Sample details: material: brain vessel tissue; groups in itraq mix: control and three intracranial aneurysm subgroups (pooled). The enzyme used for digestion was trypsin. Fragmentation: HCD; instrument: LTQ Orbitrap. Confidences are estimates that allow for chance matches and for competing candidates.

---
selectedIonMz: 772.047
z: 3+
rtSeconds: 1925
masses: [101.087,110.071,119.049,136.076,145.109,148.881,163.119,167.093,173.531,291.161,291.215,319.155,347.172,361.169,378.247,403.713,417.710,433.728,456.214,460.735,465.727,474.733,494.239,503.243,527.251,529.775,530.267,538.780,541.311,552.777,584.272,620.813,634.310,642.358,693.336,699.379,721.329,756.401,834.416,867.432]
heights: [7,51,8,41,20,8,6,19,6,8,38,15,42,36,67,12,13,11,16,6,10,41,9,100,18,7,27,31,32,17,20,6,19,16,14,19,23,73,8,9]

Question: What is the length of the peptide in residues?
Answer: The peptide has 18 residues.

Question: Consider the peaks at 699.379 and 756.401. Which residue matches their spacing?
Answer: Taking the difference yields 57.022, in agreement with glycine (G), residue mass 57.021.

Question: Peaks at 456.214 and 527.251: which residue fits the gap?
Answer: With a residue mass of 71.037, alanine (A) matches the gap of 71.037.

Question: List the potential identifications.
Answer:
1) (+144.10)-C(+71.04)HAGHLNGVYYQGGTYSK(+144.10) (strong)

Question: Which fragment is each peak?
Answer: immonium H = 110.07, immonium Y = 136.08, cleaved tag = 145.11, a1 = 291.16, y1 = 291.22, b1 = 319.16, b5^2 = 361.17, y2 = 378.25, b6^2 = 417.71, y7-H2O^2 = 433.73, b2 = 456.21, b7-H2O^2 = 465.73, b7^2 = 474.73, b8-H2O^2 = 494.24, b8^2 = 503.24, b3 = 527.25, y3 = 541.31, b9^2 = 552.78, b4 = 584.27, b10^2 = 634.31, y4 = 642.36, a5 = 693.34, y5 = 699.38, b5 = 721.33, y6 = 756.40, b6 = 834.42, y7-NH3 = 867.43

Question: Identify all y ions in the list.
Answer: y1, y2, y3, y4, y5 and y6.

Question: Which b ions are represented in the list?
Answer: b1, b2, b3, b4, b5, b6, b7, b8, b9 and b10.